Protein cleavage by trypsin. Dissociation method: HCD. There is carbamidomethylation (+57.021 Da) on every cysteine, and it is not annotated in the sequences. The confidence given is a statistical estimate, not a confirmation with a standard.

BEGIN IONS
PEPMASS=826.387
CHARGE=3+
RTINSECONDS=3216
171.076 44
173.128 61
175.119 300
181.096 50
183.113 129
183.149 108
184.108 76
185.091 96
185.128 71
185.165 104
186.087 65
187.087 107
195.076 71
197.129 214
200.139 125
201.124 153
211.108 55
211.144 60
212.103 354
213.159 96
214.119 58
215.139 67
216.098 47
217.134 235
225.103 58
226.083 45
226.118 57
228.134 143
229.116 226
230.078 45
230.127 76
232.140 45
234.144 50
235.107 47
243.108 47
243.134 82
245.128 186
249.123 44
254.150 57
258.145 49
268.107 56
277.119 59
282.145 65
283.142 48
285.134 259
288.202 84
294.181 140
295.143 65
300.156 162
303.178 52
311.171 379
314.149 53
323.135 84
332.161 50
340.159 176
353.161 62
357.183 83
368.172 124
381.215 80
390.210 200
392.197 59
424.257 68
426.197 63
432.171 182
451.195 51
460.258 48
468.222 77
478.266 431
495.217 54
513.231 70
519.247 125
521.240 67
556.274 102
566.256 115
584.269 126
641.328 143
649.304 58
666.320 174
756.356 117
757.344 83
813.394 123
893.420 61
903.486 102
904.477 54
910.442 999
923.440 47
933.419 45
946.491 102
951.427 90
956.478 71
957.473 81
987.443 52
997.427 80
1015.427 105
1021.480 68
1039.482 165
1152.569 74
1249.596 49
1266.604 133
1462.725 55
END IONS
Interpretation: FHM[+15.9949]PPSSGSAPVNLEPFFESAGR, probability 0.98
Modifications: oxidation on M3
Elemental formula: C111H161N29O34S
Backbone bonds with an ion: 14 of 22
Measured neutral mass: 2476.139 Da
Termini: one end was not made by the enzyme
Residues whose order the peaks leave open: F1-H2, P4-A10, P11-V12
Explained peaks: 175.119 y1; 216.098 int. GSA; 232.140 y2; 282.145 int. PPS; 285.134 b2; 303.178 y3; 311.171 int. PVN; 368.172 b3-CH4SO; 390.210 y4; 392.197 int. PFF; 424.257 int. PVNL; 426.197 int. PPSSG; 432.171 b3; 513.231 int. PPSSGS; 519.247 y5; 521.240 int. EPFF; 649.304 b6-CH4SO; 666.320 y6; 813.394 y7; 893.420 y8-NH3; 910.442 y8; 951.427 b10-CH4SO; 997.427 b10-H2O; 1015.427 b10; 1021.480 y9-H2O; 1039.482 y9; 1152.569 y10; 1249.596 y11-NH3; 1266.604 y11; 1462.725 y13